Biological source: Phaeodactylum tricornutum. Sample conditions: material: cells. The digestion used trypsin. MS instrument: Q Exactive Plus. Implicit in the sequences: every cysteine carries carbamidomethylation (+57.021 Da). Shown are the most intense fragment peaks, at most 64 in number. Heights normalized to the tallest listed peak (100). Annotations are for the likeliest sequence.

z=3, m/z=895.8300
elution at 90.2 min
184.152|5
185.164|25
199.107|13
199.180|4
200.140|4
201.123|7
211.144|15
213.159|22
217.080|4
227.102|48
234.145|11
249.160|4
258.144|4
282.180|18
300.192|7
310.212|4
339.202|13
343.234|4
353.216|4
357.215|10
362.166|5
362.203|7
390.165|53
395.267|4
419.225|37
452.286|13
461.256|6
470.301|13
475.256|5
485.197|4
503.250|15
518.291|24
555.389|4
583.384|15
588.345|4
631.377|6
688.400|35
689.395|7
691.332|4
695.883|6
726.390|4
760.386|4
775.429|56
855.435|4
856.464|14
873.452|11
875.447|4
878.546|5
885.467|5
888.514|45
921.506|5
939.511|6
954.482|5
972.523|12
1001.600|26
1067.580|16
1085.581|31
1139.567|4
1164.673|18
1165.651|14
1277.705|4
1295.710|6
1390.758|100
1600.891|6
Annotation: 234.145 -> y(2) +SK, 362.203 -> y(4) +GA, 419.225 -> y(5) +G, 518.291 -> y(6) +V, 631.377 -> y(7) +L, 688.400 -> y(8) +G, 775.429 -> y(9) +S, 888.514 -> y(10) +L, 1001.600 -> y(11) +I, 1164.673 -> y(12) +Y, 1390.758 -> y(14) +PE, 695.883 -> y(14)^2+, 1600.891 -> y(16) +PI, 213.159 -> b(2) +VI, 300.192 -> b(3) +S, 470.301 -> b(5) +LG, 583.384 -> b(6) +I, 1085.581 -> b(11), 1295.710 -> b(13) +PI, 282.180 -> b(3)-H2O, 395.267 -> b(4)-H2O, 452.286 -> b(5)-H2O, 939.511 -> b(10)-H2O, 1067.580 -> b(11)-H2O, 1277.705 -> b(13)-H2O, 185.164 -> a(2), 555.389 -> a(6), 199.107 -> PE-CO internal, 201.123 -> IS internal, 211.144 -> PI internal, 217.080 -> DT internal, 227.102 -> PE internal, 258.144 -> SLG internal, 339.202 -> QPI internal, 357.215 -> SGLV internal, 390.165 -> PEY internal, 503.250 -> IPEY internal
Peptide candidates:
- VISLGIGDTTQPIPEYILSGLVGGASK [very strong, 99%]
Modifications: none
Formula: C121H201N29O39
Calculated monoisotopic mass: 2684.4636 Da
Share of listed intensity explained: 83%
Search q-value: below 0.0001
Protein match: LL-diaminopimelate aminotransferase (PTTT1_LOCUS19974, A0A8J9T4L1)
Protein positions: 73-99
Order not shown by the fragments: V1-I2, L4-G5, G7-Q11, P12-I13, P14-E15, G24-A25, S26-K27